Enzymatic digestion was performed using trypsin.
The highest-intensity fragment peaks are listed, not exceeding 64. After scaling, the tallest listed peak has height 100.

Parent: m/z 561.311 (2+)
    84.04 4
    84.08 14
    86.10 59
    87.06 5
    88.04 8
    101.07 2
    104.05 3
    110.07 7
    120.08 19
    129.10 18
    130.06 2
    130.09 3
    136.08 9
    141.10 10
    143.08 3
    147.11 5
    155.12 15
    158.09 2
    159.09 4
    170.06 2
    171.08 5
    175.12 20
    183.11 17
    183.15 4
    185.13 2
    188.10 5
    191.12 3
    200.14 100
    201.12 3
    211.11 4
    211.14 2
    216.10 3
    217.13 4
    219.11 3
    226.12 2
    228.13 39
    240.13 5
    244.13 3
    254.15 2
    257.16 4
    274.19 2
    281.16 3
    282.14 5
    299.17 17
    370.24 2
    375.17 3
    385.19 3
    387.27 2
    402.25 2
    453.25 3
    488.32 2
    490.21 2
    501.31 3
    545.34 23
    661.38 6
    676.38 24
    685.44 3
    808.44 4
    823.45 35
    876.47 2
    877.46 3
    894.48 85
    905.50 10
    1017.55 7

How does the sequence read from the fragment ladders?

The precursor at m/z 561.311, charge 2+, has a neutral mass of 1120.607 Da.

Reading from the C-terminal end, the y series starts at water plus a proton (19.018):
y1 175.12: +156.10 = R
y2 274.19: +99.07 = V
y3 387.27: +113.08 = L/I
y4 488.32: +101.05 = T
y5 545.34: +57.02 = G
y6 676.38: +131.04 = M
y7 823.45: +147.07 = F
y8 894.48: +71.03 = A
Last y ion to MH+: 227.13 = tentatively A + R, or L/I + N, or Q + V, order unknown

b series, N-terminal residue first, counted from a proton (1.007):
b2 228.13: +227.12 = tentatively A + R, or L/I + N, or Q + V, order unknown
b3 299.17: +71.04 = A

Sequence with mass gaps: [227.12 Da]AFMGTLVR. L = Leu or Ile.

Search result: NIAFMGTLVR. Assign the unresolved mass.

NI accounts for the 227.12 gap (calc. 227.127).
Calculated mass 1120.606 Da; observed 1120.607 Da.

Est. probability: 99%
Peak identities: 175.12 y1 +R | 274.19 y2 +V | 387.27 y3 +L | 488.32 y4 +T | 545.34 y5 +G | 676.38 y6 +M | 823.45 y7 +F | 894.48 y8 +A | 228.13 b2 +NI | 299.17 b3 +A | 158.09 y1-NH3 | 257.16 y2-NH3 | 370.24 y3-NH3 | 876.47 y8-H2O | 877.46 y8-NH3 | 211.11 b2-NH3 | 281.16 b3-H2O | 282.14 b3-NH3 | 87.06 a1 | 200.14 a2 | 185.13 IA internal | 191.12 AF-CO internal | 219.11 AF internal | 86.10 Imm-L/I | 104.05 Imm-M | 120.08 Imm-F